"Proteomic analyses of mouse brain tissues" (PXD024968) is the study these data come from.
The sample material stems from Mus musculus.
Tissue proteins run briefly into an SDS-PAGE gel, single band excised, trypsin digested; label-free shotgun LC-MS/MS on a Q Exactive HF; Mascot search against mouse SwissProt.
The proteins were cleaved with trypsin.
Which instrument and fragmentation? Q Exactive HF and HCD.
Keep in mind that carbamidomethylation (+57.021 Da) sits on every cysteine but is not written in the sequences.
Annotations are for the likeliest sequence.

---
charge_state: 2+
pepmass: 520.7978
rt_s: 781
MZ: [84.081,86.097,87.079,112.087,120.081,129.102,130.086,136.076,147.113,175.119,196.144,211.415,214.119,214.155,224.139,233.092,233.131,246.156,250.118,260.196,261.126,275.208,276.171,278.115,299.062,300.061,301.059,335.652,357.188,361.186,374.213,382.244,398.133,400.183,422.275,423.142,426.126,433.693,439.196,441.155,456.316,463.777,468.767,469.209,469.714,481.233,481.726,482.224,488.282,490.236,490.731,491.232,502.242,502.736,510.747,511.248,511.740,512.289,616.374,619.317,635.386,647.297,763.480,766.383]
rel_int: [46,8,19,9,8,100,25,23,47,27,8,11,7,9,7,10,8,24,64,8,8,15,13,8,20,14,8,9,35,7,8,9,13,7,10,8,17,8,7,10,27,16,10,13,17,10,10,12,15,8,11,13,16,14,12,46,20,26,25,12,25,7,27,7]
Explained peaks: 147.113 y1 +K, 275.208 y2 +K, 422.275 y3 +F, 635.386 y5 +NV, 763.480 y6 +K, 382.244 y6++, 463.777 y7++ +Y, 278.115 b2 +NY, 619.317 b5 +KNV, 766.383 b6 +F, 129.102 y1-H2O, 130.086 y1-NH3, 502.242 b4-H2O, 250.118 a2, 512.289 p-NH3++, 361.186 int. NVF, 84.081 imm(K-NH3), 120.081 imm(F), 136.076 imm(Y)
Top candidate: NYKNVFKK - secure
Calculated mass: 1039.5815 Da; Error: -0.4 ppm; Matched intensity: 45%; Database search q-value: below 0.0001; Observed mass: 1039.581 Da; Order not fixed by the main ion series: N4-V5